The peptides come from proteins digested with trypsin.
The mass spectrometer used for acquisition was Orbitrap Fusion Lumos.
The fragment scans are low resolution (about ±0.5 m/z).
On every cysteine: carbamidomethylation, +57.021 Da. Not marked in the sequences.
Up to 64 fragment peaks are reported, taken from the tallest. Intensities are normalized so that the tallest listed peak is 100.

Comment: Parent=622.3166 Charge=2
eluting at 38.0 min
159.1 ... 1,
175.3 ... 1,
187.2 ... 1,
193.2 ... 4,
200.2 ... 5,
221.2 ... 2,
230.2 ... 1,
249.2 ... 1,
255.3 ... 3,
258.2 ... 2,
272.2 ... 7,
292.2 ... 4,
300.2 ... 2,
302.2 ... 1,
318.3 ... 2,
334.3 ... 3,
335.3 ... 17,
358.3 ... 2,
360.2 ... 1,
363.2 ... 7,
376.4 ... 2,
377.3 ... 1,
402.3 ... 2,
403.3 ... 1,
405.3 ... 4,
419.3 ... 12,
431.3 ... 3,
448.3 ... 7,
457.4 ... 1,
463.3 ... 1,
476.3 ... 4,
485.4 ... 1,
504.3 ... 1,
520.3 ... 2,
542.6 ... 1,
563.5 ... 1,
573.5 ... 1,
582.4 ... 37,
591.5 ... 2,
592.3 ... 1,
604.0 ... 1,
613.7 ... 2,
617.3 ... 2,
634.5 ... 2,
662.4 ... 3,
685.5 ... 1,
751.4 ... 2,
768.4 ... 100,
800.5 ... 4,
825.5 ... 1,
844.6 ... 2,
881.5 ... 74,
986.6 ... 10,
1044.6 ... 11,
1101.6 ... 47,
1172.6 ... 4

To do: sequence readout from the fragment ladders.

The neutral mass of the precursor (m/z 622.3166, 2+) is 1242.619 Da.

y series (read from the C-terminus; start 19.018, water plus a proton):
y2 272.2: +253.2 = possibly P + R (order not shown)
y3 419.3: +147.1 = F
y4 582.4: +163.1 = Y
y5 768.4: +186.0 = W
y6 881.5: +113.1 = L/I
y7 1044.6: +163.1 = Y
y8 1101.6: +57.0 = G
y9 1172.6: +71.0 = A
Intact peptide (MH+) less the final y ion: 71.0 = A

Series: b; read from: N-terminus; start: a proton (1.007):
b? 200.2: +199.2 = possibly A + K/Q (order not shown)
b? 363.2: +163.0 = Y
b? 476.3: +113.1 = L/I
b? 662.4: +186.1 = W
b? 825.5: +163.1 = Y
Last b -> MH+ - H2O (whole peptide): 400.1 = an unread stretch

Partial sequence: AAGYLWYF{253.2}. Any L could be I.

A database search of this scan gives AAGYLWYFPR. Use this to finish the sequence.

253.2 Da is PR, whose residues add up to 253.154.
Peptide mass: 1242.619 Da (calculated).

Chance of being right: 99%
Peak annotations: y5 at 768.4, y6 at 881.5, y8 at 1101.6, y4 at 582.4, a4 at 335.3, y3 at 419.3, y7 at 1044.6, a5 at 448.3, b4 at 363.2, y2 at 272.2, b3 at 200.2, y9 at 1172.6, b5 at 476.3, b6 at 662.4, y2-NH3 at 255.3, y3-NH3 at 402.3, b7 at 825.5